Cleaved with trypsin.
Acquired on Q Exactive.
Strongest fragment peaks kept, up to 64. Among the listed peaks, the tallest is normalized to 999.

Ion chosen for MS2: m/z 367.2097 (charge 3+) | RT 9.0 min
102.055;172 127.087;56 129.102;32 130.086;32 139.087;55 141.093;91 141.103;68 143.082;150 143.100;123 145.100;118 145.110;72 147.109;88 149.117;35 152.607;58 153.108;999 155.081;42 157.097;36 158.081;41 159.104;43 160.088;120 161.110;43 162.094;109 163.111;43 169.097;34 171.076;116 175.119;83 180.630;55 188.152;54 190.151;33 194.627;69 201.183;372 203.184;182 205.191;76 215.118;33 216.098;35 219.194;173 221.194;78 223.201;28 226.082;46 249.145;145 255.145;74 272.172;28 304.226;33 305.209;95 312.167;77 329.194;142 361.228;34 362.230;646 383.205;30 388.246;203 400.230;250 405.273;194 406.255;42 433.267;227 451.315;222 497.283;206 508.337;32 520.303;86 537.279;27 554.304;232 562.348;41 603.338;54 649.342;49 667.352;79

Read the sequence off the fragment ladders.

With m/z 367.2097 and charge 3+, the precursor has a neutral mass of 1098.607 Da.

y series, C-terminal residue first, counted from water plus a proton (19.018):
y1 175.119: +156.101 = R
y2 272.172: +97.053 = P
y3 329.194: +57.022 = G
y4 400.230: +71.036 = A
y5 497.283: +97.053 = P
y6 554.304: +57.021 = G
y7 667.352: +113.048 = P(+15.99)
From the last y ion to the intact peptide (MH+): 432.26 = possibly Q, or A + G, after taking off the terminal +304.21

b-ion series, N-terminus onward, starting at 1.007 (a proton):
b1 362.230: +361.223 = G with the terminal +304.21
b2 433.267: +71.037 = A
b? 603.338: +170.071 = a gap, not read here

The match is the peptide (+304.21)-GAP(+15.99)GPAGPR. Its calculated mass is 1098.609 Da.

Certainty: very likely, 90%
Fragment ions: 175.119 (y1+); 249.145 (y5++); 255.145 (y2-NH3+); 272.172 (y2+); 312.167 (y3-NH3+); 329.194 (y3+); 362.230 (b1+); 383.205 (y4-NH3+); 400.230 (y4+); 405.273 (a2+); 433.267 (b2+); 497.283 (y5+); 537.279 (y6-NH3+); 554.304 (y6+); 603.338 (b4+); 667.352 (y7+)